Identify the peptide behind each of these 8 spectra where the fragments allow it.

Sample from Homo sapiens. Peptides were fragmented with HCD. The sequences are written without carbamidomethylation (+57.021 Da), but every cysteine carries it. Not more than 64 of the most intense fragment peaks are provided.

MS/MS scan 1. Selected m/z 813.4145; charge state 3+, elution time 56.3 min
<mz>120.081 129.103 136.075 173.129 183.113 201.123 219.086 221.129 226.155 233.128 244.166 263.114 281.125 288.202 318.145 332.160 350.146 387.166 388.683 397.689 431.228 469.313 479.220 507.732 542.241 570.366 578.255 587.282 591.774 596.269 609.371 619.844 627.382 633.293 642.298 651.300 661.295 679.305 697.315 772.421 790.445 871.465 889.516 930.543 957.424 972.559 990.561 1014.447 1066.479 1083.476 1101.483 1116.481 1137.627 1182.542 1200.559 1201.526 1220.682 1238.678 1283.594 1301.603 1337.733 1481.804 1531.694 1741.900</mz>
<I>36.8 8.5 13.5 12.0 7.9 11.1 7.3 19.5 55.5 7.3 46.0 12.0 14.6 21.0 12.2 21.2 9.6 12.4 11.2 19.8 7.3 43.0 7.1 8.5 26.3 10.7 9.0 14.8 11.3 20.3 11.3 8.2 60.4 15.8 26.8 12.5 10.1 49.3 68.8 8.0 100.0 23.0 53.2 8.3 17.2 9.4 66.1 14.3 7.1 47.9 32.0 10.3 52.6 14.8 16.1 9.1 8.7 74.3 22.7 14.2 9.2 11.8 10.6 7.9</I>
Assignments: 244.166 [y2]; 469.313 [y4]; 570.366 [y5]; 627.382 [y6]; 790.445 [y7]; 889.516 [y8]; 990.561 [y9]; 1137.627 [y10]; 1238.678 [y11]; 619.844 [y11++]; 1337.733 [y12]; 1481.804 [y14]; 1741.900 [y16]; 871.465 [y16++]; 281.125 [b2]; 596.269 [b5]; 697.315 [b6]; 397.689 [b7++]; 957.424 [b8]; 479.220 [b8++]; 1014.447 [b9]; 507.732 [b9++]; 1101.483 [b10]; 1200.559 [b11]; 1301.603 [b12]; 651.300 [b12++]; 129.103 [y1-H2O]; 226.155 [y2-H2O]; 609.371 [y6-H2O]; 972.559 [y9-H2O]; 1220.682 [y11-H2O]; 263.114 [b2-H2O]; 350.146 [b3-H2O]; 578.255 [b5-H2O]; 679.305 [b6-H2O]; 388.683 [b7-H2O++]; 1083.476 [b10-H2O]; 542.241 [b10-H2O++]; 1182.542 [b11-H2O]; 591.774 [b11-H2O++]; 1283.594 [b12-H2O]; 642.298 [b12-H2O++]; 1531.694 [b14-H2O]; 173.129 [internal VT-CO]; 183.113 [internal VT-H2O]; 201.123 [internal VT]; 318.145 [internal PYG]; 120.081 [imm(F)]; 136.075 [imm(Y)]
Candidate: [Acetyl]-THSVETPYGSVTFTVYGTPKPK (prob. 99%)
Elemental formula: C112H168N26O35
Bond coverage: 16 of 21
Residues the ladder does not order: T1-H2, S3-E5, P19-K20, P21-K22

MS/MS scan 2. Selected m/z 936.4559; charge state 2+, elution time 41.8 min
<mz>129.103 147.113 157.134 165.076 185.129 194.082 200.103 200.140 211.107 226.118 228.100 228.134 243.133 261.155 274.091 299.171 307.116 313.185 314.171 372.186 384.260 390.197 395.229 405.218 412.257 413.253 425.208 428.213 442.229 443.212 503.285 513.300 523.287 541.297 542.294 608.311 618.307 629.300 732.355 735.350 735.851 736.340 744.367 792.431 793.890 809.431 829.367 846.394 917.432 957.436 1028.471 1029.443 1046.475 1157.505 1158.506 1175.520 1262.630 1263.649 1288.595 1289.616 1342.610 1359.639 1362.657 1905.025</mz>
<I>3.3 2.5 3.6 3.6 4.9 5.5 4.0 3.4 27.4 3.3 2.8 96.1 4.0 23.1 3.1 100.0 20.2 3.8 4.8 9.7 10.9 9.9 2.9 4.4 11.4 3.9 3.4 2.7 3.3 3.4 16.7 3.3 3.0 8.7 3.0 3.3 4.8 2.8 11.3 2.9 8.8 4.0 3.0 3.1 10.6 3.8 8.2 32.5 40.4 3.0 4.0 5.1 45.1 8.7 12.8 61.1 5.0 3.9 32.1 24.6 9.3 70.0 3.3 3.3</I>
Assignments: 147.113 [y1]; 261.155 [y2]; 390.197 [y3]; 503.285 [y4]; 618.307 [y5]; 732.355 [y6]; 846.394 [y7]; 917.432 [y8]; 1046.475 [y9]; 1175.520 [y10]; 1288.595 [y11]; 1359.639 [y12]; 793.890 [y14++]; 129.103 [y1-H2O]; 372.186 [y3-H2O]; 829.367 [y7-NH3]; 1028.471 [y9-H2O]; 1029.443 [y9-NH3]; 1157.505 [y10-H2O]; 1158.506 [y10-NH3]; 1342.610 [y12-NH3]; 735.350 [y13-H2O++]; 735.851 [y13-NH3++]; 157.134 [internal AL-CO]; 185.129 [internal AL]; 200.103 [internal QA]; 200.140 [internal VQ-CO]; 228.134 [internal VQ]; 243.133 [internal LE]; 299.171 [internal VQA]; 313.185 [internal QAL]; 314.171 [internal ALE]; 412.257 [internal VQAL]; 442.229 [internal QALE]; 443.212 [internal ALEE]
Candidate: [Acetyl]-DKVQALEEANNDLENK (prob. 70%) or DK[Acetyl]VQALEEANNDLENK (prob. 30%)
Positional isomers that this scan does not fully resolve.

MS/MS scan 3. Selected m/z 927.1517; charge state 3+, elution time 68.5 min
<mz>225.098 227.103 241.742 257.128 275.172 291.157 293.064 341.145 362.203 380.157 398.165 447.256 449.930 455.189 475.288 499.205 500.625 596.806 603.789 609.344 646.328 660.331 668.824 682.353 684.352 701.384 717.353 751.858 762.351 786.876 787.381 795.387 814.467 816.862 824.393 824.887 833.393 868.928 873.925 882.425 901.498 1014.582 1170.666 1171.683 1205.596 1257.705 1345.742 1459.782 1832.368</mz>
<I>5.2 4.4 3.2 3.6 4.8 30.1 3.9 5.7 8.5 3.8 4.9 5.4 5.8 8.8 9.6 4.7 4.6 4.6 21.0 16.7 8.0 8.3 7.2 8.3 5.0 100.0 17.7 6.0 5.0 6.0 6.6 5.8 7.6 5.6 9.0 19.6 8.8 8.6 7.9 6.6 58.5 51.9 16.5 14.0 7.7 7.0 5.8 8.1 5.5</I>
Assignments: 275.172 [y2]; 362.203 [y3]; 475.288 [y4]; 701.384 [y6]; 814.467 [y7]; 901.498 [y8]; 1014.582 [y9]; 1170.666 [y11]; 1257.705 [y12]; 684.352 [y6-NH3]; 227.103 [internal PE]
Candidate: [Acetyl]-EERVKQMHQINSSGVLSLPELSQK (prob. 90%)
Elemental formula: C118H199N35O40S
Bond coverage: 9 of 23
Residues the ladder does not order: E1-S12, G14-V15, P19-E20, Q23-K24

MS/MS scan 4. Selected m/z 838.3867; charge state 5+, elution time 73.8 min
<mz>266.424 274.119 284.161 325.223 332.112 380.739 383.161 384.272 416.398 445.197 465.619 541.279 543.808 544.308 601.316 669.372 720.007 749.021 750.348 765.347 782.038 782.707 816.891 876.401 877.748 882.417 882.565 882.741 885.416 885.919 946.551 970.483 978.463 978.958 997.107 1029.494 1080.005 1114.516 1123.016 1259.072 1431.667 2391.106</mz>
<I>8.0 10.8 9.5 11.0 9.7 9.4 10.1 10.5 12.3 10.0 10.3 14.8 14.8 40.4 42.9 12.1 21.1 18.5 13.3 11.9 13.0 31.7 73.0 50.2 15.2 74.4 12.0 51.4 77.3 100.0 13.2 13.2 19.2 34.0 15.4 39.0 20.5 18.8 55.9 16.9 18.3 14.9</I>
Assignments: 543.808 [y9++]; 601.316 [y10++]; 1431.667 [y12]; 816.891 [y14++]; 885.416 [y15++]; 978.463 [y16++]; 720.007 [y18+++]; 1123.016 [y19++]; 749.021 [y19+++]; 782.038 [y20+++]; 882.417 [y23+++]; 970.483 [b9]; 876.401 [y15-H2O++]; 1114.516 [y19-NH3++]; 541.279 [b10-H2O++]; 274.119 [internal SW]; 284.161 [internal PVS]; 325.223 [internal KPV]; 332.112 [internal TDD]; 445.197 [internal TDDL]; 885.919 [y15++ iso1]; 978.958 [y16++ iso1]
Candidate: VSKPVSWADETDDLEGDVSTTWHSNDDDVYRAPPIDR (prob. 90%)
Elemental formula: C180H267N49O67
Bond coverage: 11 of 36
Residues the ladder does not order: V1-D9, E10-L14, E15-D17, S24-N25, V29-R37

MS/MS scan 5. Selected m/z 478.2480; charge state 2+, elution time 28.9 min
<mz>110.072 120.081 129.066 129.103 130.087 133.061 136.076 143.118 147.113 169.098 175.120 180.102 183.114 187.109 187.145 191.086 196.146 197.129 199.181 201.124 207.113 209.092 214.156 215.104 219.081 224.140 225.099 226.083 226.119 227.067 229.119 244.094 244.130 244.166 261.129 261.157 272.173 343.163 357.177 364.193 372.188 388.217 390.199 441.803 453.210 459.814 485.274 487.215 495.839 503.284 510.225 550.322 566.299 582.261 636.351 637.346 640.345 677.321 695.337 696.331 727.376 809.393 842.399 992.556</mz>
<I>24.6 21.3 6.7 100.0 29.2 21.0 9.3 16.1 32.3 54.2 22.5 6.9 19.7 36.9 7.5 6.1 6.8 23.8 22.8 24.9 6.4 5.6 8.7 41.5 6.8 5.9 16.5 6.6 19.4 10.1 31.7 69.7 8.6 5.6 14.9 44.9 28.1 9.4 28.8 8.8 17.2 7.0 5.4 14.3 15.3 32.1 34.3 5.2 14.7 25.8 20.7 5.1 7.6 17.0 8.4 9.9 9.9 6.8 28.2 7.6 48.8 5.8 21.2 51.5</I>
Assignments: 147.113 [y1]; 261.157 [y2]; 390.199 [y3]; 503.284 [y4]; 640.345 [y5]; 727.376 [y6]; 364.193 [y6++]; 842.399 [y7]; 229.119 [b2]; 453.210 [b4]; 566.299 [b5]; 695.337 [b6]; 129.103 [y1-H2O]; 130.087 [y1-NH3]; 244.130 [y2-NH3]; 372.188 [y3-H2O]; 485.274 [y4-H2O]; 677.321 [b6-H2O]; 201.124 [a2]; 357.177 [internal LEN]; 110.072 [imm(H)]
Candidate: LDSHLENK (prob. 99%)
Elemental formula: C40H66N12O15
Bond coverage: 7 of 7
Residues the ladder does not order: none

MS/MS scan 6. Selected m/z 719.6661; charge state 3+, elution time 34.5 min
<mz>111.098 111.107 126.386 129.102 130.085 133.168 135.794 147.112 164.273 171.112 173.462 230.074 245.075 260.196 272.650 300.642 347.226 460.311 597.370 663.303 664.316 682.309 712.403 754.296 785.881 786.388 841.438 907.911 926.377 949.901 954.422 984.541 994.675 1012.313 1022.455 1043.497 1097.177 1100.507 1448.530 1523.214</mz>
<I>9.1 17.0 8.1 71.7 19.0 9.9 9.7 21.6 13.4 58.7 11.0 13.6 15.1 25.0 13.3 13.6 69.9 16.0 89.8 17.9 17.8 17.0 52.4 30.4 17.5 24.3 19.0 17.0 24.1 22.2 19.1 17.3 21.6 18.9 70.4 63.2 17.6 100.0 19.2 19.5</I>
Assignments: 147.112 [y1]; 260.196 [y2]; 347.226 [y3]; 460.311 [y4]; 597.370 [y5]; 712.403 [y6]; 841.438 [y7]; 1043.497 [y9]; 1100.507 [y10]; 664.316 [y12++]; 785.881 [y14++]; 907.911 [y16++]; 1022.455 [y19++]; 171.112 [b2]; 129.102 [y1-H2O]; 130.085 [y1-NH3]; 926.377 [b9-H2O]; 230.074 [internal GGD]; 245.075 [internal DE]; 786.388 [y14++ iso1]
Candidate: IGGDEDDKNIGSDEDHLSLK (prob. 99%)
Elemental formula: C88H141N25O38
Bond coverage: 14 of 19
Residues the ladder does not order: G3-D4, E5-D6, D7-K8, N9-I10, S12-D13

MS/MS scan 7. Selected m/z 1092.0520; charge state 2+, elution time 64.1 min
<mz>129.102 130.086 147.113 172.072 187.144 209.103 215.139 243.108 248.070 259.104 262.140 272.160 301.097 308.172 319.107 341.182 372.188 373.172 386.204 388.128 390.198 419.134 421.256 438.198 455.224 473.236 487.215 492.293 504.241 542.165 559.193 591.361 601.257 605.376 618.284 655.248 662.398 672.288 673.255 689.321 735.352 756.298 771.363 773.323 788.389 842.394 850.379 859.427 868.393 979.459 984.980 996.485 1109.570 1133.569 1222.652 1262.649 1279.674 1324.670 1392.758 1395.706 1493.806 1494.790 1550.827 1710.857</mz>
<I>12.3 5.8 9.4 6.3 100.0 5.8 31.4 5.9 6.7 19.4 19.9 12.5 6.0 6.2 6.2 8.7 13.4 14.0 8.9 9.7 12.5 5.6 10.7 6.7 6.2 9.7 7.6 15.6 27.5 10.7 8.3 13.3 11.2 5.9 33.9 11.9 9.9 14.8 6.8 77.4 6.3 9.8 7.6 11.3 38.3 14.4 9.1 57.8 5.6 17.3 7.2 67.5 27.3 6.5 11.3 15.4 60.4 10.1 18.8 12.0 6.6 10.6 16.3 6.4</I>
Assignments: 147.113 [y1]; 262.140 [y2]; 390.198 [y3]; 504.241 [y4]; 618.284 [y5]; 689.321 [y6]; 788.389 [y7]; 859.427 [y8]; 996.485 [y9]; 1109.570 [y10]; 1222.652 [y11]; 1279.674 [y12]; 1392.758 [y13]; 1493.806 [y14]; 1550.827 [y15]; 1710.857 [y16]; 984.980 [y19++]; 215.139 [b2]; 272.160 [b3]; 386.204 [b4]; 473.236 [b5]; 1324.670 [b13]; 1395.706 [b14]; 129.102 [y1-H2O]; 130.086 [y1-NH3]; 372.188 [y3-H2O]; 373.172 [y3-NH3]; 487.215 [y4-NH3]; 601.257 [y5-NH3]; 771.363 [y7-NH3]; 842.394 [y8-NH3]; 979.459 [y9-NH3]; 1262.649 [y12-NH3]; 455.224 [b5-H2O]; 673.255 [b7-NH3]; 773.323 [b8-H2O]; 187.144 [a2]; 172.072 [internal GN]; 209.103 [internal HA]; 243.108 [internal NQ]; 248.070 [internal SC]; 259.104 [internal GNS]; 301.097 [internal CGT-H2O]; 308.172 [internal HAV]; 319.107 [internal CGT]; 419.134 [internal GNSC]; 421.256 [internal GLIH]
Candidate: TIGNSCGTIGLIHAVANNQDK (prob. 99%)
Elemental formula: C90H151N29O32S
Bond coverage: 19 of 20
Residues the ladder does not order: T1-I2

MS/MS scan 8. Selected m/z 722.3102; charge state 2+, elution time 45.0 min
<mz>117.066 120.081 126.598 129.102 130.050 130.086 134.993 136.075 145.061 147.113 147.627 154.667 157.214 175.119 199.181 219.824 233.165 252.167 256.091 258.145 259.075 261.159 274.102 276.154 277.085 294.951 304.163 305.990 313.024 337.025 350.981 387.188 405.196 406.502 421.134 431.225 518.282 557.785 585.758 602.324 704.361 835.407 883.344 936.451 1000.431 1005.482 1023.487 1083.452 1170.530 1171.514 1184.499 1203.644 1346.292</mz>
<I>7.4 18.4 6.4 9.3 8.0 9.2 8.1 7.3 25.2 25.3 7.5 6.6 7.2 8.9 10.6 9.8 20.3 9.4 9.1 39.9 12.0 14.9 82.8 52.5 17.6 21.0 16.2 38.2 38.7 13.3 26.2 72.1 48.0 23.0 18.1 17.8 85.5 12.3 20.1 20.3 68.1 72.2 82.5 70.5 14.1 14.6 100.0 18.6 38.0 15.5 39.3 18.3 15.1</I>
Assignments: 147.113 [y1]; 276.154 [y2]; 405.196 [y3]; 518.282 [y4]; 704.361 [y5]; 835.407 [y6]; 936.451 [y7]; 1023.487 [y8]; 1170.530 [y9]; 585.758 [y9++]; 145.061 [b2]; 274.102 [b3]; 421.134 [b4]; 129.102 [y1-H2O]; 130.086 [y1-NH3]; 258.145 [y2-H2O]; 387.188 [y3-H2O]; 1005.482 [y8-H2O]; 256.091 [b3-H2O]; 117.066 [a2]; 259.075 [internal EM[Oxidation]-H2O]; 277.085 [internal EM[Oxidation]]
Candidate: SGEM[Oxidation]STMWLEEK (prob. 99%)
Elemental formula: C60H94N14O23S2
Bond coverage: 10 of 11
Residues the ladder does not order: S1-G2